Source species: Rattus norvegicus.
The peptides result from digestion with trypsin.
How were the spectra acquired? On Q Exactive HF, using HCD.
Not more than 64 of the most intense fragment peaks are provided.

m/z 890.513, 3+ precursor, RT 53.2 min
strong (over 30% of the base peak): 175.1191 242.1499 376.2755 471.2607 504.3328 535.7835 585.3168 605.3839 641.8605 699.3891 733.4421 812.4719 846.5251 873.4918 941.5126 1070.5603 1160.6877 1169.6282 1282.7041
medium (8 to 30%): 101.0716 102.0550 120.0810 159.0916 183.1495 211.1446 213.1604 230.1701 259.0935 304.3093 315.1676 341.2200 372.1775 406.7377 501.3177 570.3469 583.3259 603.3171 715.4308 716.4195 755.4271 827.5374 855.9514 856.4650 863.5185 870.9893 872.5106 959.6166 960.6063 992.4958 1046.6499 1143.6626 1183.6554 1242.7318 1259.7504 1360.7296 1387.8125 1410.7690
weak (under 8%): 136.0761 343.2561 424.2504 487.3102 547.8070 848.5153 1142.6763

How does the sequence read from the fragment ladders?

Taking the precursor at m/z 890.513 with its charge of 3+, we get a neutral mass of 2668.517 Da.

Take water plus a proton (19.018) as the start and read the y series from the C-terminus:
y1 376.2755: +357.2577 = K(+229.16)
y2 504.3328: +128.0573 = Q
y3 605.3839: +101.0511 = T
y4 733.4421: +128.0582 = Q
y5 846.5251: +113.0830 = L/I
y6 959.6166: +113.0915 = L/I
y7 1046.6499: +87.0333 = S
y8 1160.6877: +114.0378 = N
y9 1259.7504: +99.0627 = V
y10 1387.8125: +128.0621 = Q
The last y ion falls 1281.71 short of MH+, which corresponds to a gap that this step does not resolve

b-ion series, N-terminus onward, starting at 1.007 (a proton):
b(n) 570.3469: +569.3396 = a gap that this step does not resolve
b(n) 699.3891: +129.0422 = E
b(n) 812.4719: +113.0828 = L/I
b(n) 941.5126: +129.0407 = E
b(n) 1070.5603: +129.0477 = E
b(n) 1169.6282: +99.0679 = V
b(n) 1282.7041: +113.0759 = L/I
b(n) 1410.7690: +128.0649 = Q

Result: [569.3396 Da]ELEEVLQVNSLLQTQK(+229.16), incomplete where a mass is shown. L is written for L/I.

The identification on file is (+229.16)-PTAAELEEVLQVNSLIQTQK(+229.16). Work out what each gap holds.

(+229.16)-PTAA weighs 569.338, for the gap of 569.3396.
Total: 2668.505 Da calculated, 2668.517 Da from the precursor.

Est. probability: 0.99
Identified fragments:
733.4421 → y(4)
1070.5603 → b(8)
1169.6282 → b(9)
846.5251 → y(5)
376.2755 → y(1)
605.3839 → y(3)
1160.6877 → y(8)
471.2607 → int(IQTQ)
699.3891 → b(5)
812.4719 → b(6)
1282.7041 → b(10)
504.3328 → y(2)
941.5126 → b(7)
242.1499 → int(LQ)
1046.6499 → y(7)
230.1701 → cleaved tag
716.4195 → y(4)-NH3
1259.7504 → y(9)
259.0935 → int(EE)
959.6166 → y(6)
102.0550 → E immonium
1410.7690 → b(11)
715.4308 → y(4)-H2O
1387.8125 → y(10)
1143.6626 → y(8)-NH3
372.1775 → int(ELE)
213.1604 → int(VL)
570.3469 → b(4)
101.0716 → Q immonium
1242.7318 → y(9)-NH3
341.2200 → int(VLQ)
315.1676 → int(NSL)
487.3102 → y(2)-NH3
1142.6763 → y(8)-H2O